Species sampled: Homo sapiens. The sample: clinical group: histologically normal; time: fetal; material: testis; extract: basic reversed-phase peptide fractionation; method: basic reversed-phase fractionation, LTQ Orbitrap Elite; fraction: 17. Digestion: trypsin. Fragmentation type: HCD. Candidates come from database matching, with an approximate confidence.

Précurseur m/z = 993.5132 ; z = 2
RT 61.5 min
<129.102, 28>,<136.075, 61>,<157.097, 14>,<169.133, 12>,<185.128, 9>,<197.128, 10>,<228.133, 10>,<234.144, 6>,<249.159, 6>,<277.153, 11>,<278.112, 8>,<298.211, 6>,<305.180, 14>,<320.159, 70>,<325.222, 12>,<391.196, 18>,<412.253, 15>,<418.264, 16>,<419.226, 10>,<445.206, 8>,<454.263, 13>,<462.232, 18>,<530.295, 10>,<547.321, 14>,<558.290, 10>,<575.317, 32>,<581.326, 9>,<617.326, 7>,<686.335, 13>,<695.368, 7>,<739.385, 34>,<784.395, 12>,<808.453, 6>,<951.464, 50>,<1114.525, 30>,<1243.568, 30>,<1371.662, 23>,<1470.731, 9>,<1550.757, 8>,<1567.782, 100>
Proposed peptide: [Carbamyl]-LYVPVKEYPDFNFVGR (secure, 99%)
Modifications: carbamylation on the N-terminus; Formula: C95H136N22O25; Precursor error: +3.6 ppm; Intensity explained: 72%; Backbone bonds with an ion: 9 of 15; Source protein: KH domain-containing RNA-binding protein QKI (QKI, Q96PU8); Protein's organism: Homo sapiens; Measured neutral mass: 1985.012 Da
Assignments:
a1	129.102
Imm-Y	136.075
b1	157.097
int(VP-CO)	169.133
int(VP)	197.128
b2	320.159
int(PVK)	325.222
b3	419.226
int(PVKE)	454.263
b9-NH3++	558.290
int(PVKEY)	617.326
y11++	686.335
y6	739.385
y13++	784.395
y8	951.464
y9	1114.525
y10	1243.568
y11	1371.662
y12	1470.731
y13-NH3	1550.757
y13	1567.782